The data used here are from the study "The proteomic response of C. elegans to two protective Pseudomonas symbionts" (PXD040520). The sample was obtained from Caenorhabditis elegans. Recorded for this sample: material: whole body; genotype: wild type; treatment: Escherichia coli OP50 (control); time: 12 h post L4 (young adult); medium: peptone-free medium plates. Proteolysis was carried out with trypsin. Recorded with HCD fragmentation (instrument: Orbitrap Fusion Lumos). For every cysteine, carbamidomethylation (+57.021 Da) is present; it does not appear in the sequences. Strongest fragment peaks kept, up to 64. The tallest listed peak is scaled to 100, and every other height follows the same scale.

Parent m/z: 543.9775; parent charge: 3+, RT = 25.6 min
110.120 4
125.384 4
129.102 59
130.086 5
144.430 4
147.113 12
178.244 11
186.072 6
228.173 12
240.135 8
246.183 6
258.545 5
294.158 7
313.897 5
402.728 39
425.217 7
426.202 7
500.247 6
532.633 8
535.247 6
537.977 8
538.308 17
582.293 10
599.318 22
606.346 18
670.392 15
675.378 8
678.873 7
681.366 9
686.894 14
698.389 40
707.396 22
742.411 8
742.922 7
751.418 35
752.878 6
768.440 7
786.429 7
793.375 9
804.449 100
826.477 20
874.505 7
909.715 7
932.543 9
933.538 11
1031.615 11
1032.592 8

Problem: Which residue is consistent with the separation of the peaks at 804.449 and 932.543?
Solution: The residue matching the gap of 128.094 is lysine (K), residue mass 128.095.

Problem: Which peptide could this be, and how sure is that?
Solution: KEGQGVVKPTTGTTVK [99%]

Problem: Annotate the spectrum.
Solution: 129.102 is y1-H2O, 130.086 is y1-NH3, 147.113 is y1, 228.173 is y2-H2O, 240.135 is b2-H2O, 246.183 is y2, 402.728 is y8++, 425.217 is b4-H2O, 426.202 is b4-NH3, 500.247 is b5, 537.977 is prec-H2O+++, 538.308 is prec-NH3+++, 582.293 is b6-NH3, 599.318 is b6, 606.346 is y6, 670.392 is a7, 681.366 is b7-NH3, 686.894 is y14++, 698.389 is b7, 707.396 is y7, 742.411 is b15++, 751.418 is y15++, 786.429 is y8-H2O, 804.449 is y8, 826.477 is b8, 932.543 is y9, 1031.615 is y10

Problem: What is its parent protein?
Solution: peptidylprolyl isomerase (fkb-6, O45418), residues 22 to 37.

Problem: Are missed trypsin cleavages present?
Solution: The number of missed sites is 1: after K1.